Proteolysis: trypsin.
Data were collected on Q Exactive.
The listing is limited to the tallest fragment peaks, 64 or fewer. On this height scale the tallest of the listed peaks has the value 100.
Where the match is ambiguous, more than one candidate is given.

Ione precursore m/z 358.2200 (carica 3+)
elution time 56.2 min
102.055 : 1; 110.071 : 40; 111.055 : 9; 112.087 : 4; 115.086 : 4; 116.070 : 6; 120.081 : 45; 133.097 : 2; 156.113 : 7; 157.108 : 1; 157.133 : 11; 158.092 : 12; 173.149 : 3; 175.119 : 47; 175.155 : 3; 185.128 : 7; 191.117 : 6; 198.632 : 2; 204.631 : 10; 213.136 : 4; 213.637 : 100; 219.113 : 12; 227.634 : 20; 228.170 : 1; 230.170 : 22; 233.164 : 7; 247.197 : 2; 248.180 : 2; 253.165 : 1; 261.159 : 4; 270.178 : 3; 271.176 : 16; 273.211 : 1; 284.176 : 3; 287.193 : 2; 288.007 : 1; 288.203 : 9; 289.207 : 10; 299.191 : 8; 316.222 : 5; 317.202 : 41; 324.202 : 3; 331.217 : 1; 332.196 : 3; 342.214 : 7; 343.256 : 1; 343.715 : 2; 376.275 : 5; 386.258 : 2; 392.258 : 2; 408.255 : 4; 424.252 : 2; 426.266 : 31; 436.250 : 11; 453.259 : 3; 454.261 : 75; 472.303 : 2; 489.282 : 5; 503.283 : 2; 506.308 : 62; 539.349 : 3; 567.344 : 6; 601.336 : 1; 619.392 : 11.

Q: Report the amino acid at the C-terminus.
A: Arginine [R].

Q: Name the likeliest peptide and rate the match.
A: (tmt)-SHLFALR (secure, 98%)

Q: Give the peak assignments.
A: [(175.119, "y1"), (288.203, "y2"), (506.308, "y4"), (619.392, "y5"), (317.202, "b1"), (454.261, "b2"), (227.634, "b2(2+)"), (567.344, "b3"), (284.176, "b3(2+)"), (157.108, "y1-H2O"), (158.092, "y1-NH3"), (271.176, "y2-NH3"), (342.214, "y3-NH3"), (489.282, "y4-NH3"), (436.250, "b2-H2O"), (289.207, "a1"), (426.266, "a2"), (539.349, "a3"), (157.133, "int. AL-CO"), (185.128, "int. AL"), (191.117, "int. FA-CO"), (219.113, "int. FA"), (233.164, "int. LF-CO"), (261.159, "int. LF"), (332.196, "int. LFA"), (110.071, "immonium H"), (112.087, "immonium R-NH3"), (120.081, "immonium F"), (230.170, "whole tag")]

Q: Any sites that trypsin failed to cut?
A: Missed cleavages: none.

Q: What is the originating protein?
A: Thiol proteinase inhibitor (A0A8C0SVC3), residues 174 to 180 (other genes whose proteins hold it: 4).

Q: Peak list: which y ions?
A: y1, y2, y4 and y5.

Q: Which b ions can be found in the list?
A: b1, b2 and b3.